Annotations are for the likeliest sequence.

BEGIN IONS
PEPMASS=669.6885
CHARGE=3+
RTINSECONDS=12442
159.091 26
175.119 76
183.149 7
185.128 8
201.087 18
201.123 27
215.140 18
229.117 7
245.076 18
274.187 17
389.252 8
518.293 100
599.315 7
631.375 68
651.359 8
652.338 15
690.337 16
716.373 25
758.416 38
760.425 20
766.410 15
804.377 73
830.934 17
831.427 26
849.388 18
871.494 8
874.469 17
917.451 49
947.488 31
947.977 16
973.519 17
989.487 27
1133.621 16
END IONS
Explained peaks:
175.12 → y1 +R
389.25 → y3 +TL
518.29 → y4 +E
631.38 → y5 +I
760.43 → y6 +E
874.47 → y7 +N
989.49 → y8 +D
947.49 → y15++
758.42 → b6
871.49 → b7 +L
1133.62 → b9 +FD
183.15 → a2
201.12 → ID-CO internal
215.14 → TL internal
229.12 → ID internal
Match: LPYRIDLFDNEIETLR
How sure: 99%
Close rivals: none close
Monoisotopic mass: 2006.0473 Da
Mass error: -1.8 ppm
Bonds covered: 10 of 15
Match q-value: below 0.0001
Source protein: Transcription-repair-coupling factor (mfd, Q88KZ1)
Organism: Pseudomonas putida
Residues whose order the peaks leave open: P2-D6, T14-L15

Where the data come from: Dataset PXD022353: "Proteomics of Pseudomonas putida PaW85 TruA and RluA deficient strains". The sample was prepared from Pseudomonas putida KT2440. Conditions of this sample: strain: PaW85 (KT2440 isogenic); material: whole cells; genotype: rluA deletion; medium: M9 glucose + casamino acids; time: mid-log phase. Proteolysis: trypsin. The experiment used LTQ Orbitrap XL as its mass spectrometer.